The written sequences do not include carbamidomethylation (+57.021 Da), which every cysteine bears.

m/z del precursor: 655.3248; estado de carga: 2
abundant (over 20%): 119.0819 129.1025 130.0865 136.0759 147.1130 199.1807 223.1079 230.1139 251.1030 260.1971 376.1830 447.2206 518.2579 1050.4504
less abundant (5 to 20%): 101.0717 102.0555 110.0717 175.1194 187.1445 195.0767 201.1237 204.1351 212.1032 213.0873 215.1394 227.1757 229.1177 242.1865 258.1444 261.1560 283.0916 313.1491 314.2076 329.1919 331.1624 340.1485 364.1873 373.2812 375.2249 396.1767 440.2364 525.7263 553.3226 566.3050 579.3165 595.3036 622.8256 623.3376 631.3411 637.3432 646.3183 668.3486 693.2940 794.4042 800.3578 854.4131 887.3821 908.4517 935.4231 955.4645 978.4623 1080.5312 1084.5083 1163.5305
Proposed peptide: YSGNRDLEDLK
Assignment confidence: firm
Could also be: none in contention
Mods: none
Explained intensity: 51%
Cleavages seen: 5 of 10
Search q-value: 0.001
Peaks accounted for:
- 102.0555: E immonium
- 129.1025: y1-H2O
- 130.0865: y1-NH3
- 136.0759: Y immonium
- 147.1130: y1
- 201.1237: int(DL-CO)
- 223.1079: a2
- 229.1177: int(DL)
- 242.1865: y2-H2O
- 251.1030: b2
- 260.1971: y2
- 375.2249: y3
- 525.7263: b9++
- 646.3183: parent-H2O++
- 693.2940: b6
- 935.4231: b8
- 1050.4504: b9
- 1163.5305: b10
Looks chimeric with: ILETADDIHQR/2 at m/z 655.84, with y1 175.1194, b2 227.1757, y3 440.2364, y4 553.3226, y5 668.3486, y7 854.4131, y8 955.4645, y9 1084.5083

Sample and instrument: Species in the dataset: Caenorhabditis elegans and Homo sapiens. Proteins were proteolysed with trypsin. Mass spectrometer: Q Exactive HF. Fragmentation method: HCD.